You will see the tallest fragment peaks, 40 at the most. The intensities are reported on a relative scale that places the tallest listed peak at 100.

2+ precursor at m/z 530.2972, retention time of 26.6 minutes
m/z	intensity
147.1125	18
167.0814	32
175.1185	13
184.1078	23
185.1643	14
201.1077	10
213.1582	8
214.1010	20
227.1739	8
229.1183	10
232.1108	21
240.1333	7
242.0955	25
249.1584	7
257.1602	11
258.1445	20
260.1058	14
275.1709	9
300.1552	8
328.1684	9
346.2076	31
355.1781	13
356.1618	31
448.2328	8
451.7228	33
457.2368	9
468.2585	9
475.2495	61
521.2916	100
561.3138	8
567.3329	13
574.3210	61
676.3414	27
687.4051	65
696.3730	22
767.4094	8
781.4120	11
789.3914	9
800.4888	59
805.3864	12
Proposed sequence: QMLLVEAQK - 99%
Modified residues: none; Precursor error: +0.4 ppm; Stretches of unproven order: Q1-M2
Fragment ions: y1 at 147.1125 | int. LV-CO at 185.1643 | int. LV at 213.1582 | int. LL at 227.1739 | int. VE at 229.1183 | a2 at 232.1108 | b2-H2O at 242.0955 | y2-H2O at 257.1602 | y2-NH3 at 258.1445 | b2 at 260.1058 | y2 at 275.1709 | int. VEA at 300.1552 | y3 at 346.2076 | b3-H2O at 355.1781 | b3-NH3 at 356.1618 | y4-H2O at 457.2368 | b4-H2O at 468.2585 | y4 at 475.2495 | p-H2O²⁺ at 521.2916 | b5-H2O at 567.3329 | y5 at 574.3210 | y6 at 687.4051 | b6-H2O at 696.3730 | b7-H2O at 767.4094 | y7 at 800.4888
Apparently also in the isolation window: ASPEDIAAMR [z=2] - y1 at 175.1185 | y4 at 448.2328 | y5 at 561.3138 | y6 at 676.3414 | y7 at 805.3864

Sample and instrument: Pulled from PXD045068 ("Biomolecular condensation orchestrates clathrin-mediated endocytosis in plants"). Taxon: Arabidopsis thaliana. Recorded for this sample: strain: PSB-D; material: cell suspension culture. Enzyme: trypsin. Mass spectrometer: Q Exactive.